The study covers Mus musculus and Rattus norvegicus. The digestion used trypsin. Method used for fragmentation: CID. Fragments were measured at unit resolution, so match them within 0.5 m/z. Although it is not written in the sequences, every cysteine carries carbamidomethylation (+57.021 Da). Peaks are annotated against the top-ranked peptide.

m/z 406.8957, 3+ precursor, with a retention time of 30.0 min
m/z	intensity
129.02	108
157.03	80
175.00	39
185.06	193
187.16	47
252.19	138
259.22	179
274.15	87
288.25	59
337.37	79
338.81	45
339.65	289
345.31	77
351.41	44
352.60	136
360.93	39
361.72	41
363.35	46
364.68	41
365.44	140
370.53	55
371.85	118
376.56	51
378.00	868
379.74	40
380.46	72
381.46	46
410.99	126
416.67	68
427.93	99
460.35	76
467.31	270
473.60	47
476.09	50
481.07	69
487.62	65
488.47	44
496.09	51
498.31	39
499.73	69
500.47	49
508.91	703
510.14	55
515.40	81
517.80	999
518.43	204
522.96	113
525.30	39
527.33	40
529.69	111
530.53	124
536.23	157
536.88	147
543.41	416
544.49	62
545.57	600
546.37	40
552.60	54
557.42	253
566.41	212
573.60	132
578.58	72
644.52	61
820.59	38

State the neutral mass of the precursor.
Taking the proton mass 1.00728 off the m/z and then multiplying by 3 gives 1217.665 Da.

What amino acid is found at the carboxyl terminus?
The residue is lysine (K).

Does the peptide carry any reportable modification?
No modifications to list.

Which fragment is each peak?
517.80 y9 2+; 378.00 y10 3+; 508.91 y9-H2O 2+; 467.31 y8 2+; 557.42 y10-H2O 2+; 566.41 y10 2+; 185.06 b2; 259.22 y4 2+; 536.88 b10 2+; 410.99 y7 2+; 129.02 y1-H2O; 157.03 a2; 820.59 y7

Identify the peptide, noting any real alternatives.
SPTLSTDTLRK
Reliability: almost certain

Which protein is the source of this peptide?
IQ motif and SEC7 domain-containing protein 3 (Iqsec3, Q3TES0, Mus musculus), residues 646 to 656 (other genes whose proteins hold it: 1).

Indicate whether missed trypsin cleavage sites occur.
n = 1; after R10.

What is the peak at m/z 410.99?
m/z: 410.99 | Ion: y7 2+ | Description: the last 7 residues (STDTLRK), charge 2+

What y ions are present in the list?
y4, y7, y8, y9 and y10.